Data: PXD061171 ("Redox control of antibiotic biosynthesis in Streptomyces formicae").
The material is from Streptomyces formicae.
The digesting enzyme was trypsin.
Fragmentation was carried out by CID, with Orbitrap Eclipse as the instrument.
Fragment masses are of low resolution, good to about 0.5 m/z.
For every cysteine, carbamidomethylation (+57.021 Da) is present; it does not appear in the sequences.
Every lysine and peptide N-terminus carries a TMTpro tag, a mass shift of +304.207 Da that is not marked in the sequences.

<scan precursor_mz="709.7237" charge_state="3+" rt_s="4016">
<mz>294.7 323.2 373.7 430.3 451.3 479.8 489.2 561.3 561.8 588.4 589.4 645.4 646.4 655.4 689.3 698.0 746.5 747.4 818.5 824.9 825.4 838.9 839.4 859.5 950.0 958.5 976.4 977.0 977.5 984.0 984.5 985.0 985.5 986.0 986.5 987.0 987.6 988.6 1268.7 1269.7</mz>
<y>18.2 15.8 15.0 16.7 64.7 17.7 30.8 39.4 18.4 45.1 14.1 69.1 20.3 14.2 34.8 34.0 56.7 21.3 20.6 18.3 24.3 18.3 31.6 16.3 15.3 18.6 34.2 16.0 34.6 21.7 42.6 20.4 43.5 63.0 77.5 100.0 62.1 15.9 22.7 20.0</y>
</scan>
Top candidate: ALAEEGTYELTGHK
Match probability: 99%
Other candidates: none in contention
Formula: C82[13C]14H153N19[15N]4O30; Error: -0.6 ppm; Explained intensity: 51%; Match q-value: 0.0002
Assignments:
m/z 645.4: y3
m/z 451.3: y1
m/z 746.5: y4
m/z 588.4: y2
m/z 561.3: b8-18^2
m/z 689.3: b4
m/z 976.4: b7
m/z 489.2: b7^2 or b2
m/z 1268.7: b9
m/z 747.4: y4+i
m/z 818.5: b5
m/z 646.4: y3+i
m/z 1269.7: b9+i
m/z 958.5: b7-18
m/z 838.9: b13^2
m/z 294.7: y2^2
m/z 479.8: b7-18^2
m/z 430.3: y5^2
m/z 859.5: y5
m/z 988.6: y6
m/z 323.2: y3^2
m/z 373.7: y4^2
m/z 655.4: y9^2
m/z 589.4: y2+i